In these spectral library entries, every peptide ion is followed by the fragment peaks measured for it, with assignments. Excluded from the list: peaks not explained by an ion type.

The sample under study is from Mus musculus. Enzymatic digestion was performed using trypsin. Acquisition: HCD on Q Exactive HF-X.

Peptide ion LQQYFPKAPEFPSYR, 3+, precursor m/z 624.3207
136.076	35	imm(Y)
175.119	32	y1
225.124	25	b2-NH3
226.155	63	PK internal
242.150	53	b2
264.135	23	QY-CO internal
292.130	21	QY internal
297.192	30	PKA internal
439.198	14	QYF internal
444.260	14	FPKA internal
448.219	16	y7^2
522.267	49	y4
596.312	40	y10^2
669.335	36	y5
806.898	18	y13-NH3^2
895.430	100	y7
966.468	44	y8
1191.615	51	y10
Confidence in the match: near certain, 99%

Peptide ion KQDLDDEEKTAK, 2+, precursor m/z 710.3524
101.071	7	imm(Q)
129.103	100	y1-H2O
130.086	7	y1-NH3
147.113	18	y1
218.149	17	y2
239.149	13	b2-H2O
240.133	16	b2-NH3
319.196	17	y3
372.179	25	b3
576.331	5	y5
600.294	10	b5
701.840	27	parent-NH3^2
820.395	12	y7
935.411	11	y8
973.417	6	b8
1048.502	14	y9
1101.486	6	b9
1163.543	34	y10
1273.574	8	b11
1274.559	12	y11-NH3
1291.580	12	y11
Confidence in the match: near certain, 99%

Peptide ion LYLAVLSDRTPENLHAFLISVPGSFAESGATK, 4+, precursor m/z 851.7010
242.113	12	PGS internal
248.161	5	y2
249.160	21	a2
277.155	16	b2
376.220	5	y4
390.238	8	b3
460.217	5	SDRT internal
461.277	5	b4
463.251	14	y5
517.250	13	y11-H2O^2
526.257	89	y11^2
592.293	14	y6
663.331	28	y7
810.400	19	y8
954.453	38	y10
971.018	40	b17^2
1027.558	47	b18^2
1051.506	100	y11
1118.617	74	b20-H2O^2
1127.614	20	b20^2
1168.642	26	b21-NH3^2
1585.861	12	b14
Confidence in the match: near certain, 99%

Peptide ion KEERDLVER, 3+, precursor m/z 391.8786
84.045	10	imm(E-H2O)
84.081	100	imm(K-NH3)
86.097	23	imm(L/I)
175.119	34	y1
386.204	29	b6^2
458.747	14	y7^2
514.261	8	y8-H2O^2
514.759	9	y8-NH3^2
516.319	7	y4
523.267	63	y8^2
Confidence in the match: near certain, 99%